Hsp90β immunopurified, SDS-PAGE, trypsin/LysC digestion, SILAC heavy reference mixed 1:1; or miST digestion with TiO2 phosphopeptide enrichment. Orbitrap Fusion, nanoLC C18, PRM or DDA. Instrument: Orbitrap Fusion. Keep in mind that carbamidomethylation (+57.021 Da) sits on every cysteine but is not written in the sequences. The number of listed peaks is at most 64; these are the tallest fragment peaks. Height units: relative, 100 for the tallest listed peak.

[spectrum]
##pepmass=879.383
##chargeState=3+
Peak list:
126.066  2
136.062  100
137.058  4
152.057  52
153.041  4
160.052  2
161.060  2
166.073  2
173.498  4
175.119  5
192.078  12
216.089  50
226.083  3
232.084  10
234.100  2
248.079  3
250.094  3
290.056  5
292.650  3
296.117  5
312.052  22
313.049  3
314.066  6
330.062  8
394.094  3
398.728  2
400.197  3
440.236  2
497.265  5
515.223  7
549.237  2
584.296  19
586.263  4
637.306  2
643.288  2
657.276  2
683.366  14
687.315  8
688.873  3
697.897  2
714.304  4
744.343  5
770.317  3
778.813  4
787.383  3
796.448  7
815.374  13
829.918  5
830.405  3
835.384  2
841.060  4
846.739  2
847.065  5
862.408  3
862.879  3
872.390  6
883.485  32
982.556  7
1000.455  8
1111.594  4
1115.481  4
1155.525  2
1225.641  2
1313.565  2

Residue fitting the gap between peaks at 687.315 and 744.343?
Delta = 57.028; match: glycine (G) (residue mass 57.021).

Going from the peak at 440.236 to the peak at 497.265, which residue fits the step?
The residue matching the gap of 57.029 is glycine (G), residue mass 57.021.

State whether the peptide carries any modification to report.
Yes; phosphorylation on S12.

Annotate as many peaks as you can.
883.49: y8 | 584.30: y5 | 683.37: y6 | 815.37: b8 | 1000.46: b10 | 687.32: b6 | 982.56: y9 | 796.45: y7 | 515.22: b4 | 872.39: b9 | 847.07: precursor-H3PO4+++ iso1 | 175.12: y1 | 744.34: b7 | 497.27: y4 | 586.26: b5 | 1115.48: b11 | 714.30: b14-H3PO4++ | 778.81: b15-H3PO4++ | 1111.59: y10 | 862.41: y16-H3PO4++ | 292.65: y5++ | 787.38: a8 | 400.20: b3 | 657.28: b13-H3PO4++ | 846.74: precursor-H3PO4+++ | 1225.64: y11 | 549.24: b11-H2O++ | 440.24: y3 | 398.73: y7++ | 1313.57: b13-H3PO4

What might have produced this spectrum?
RQDDATGAGQDS(ph)ENEVSLVSGHQR (almost certain)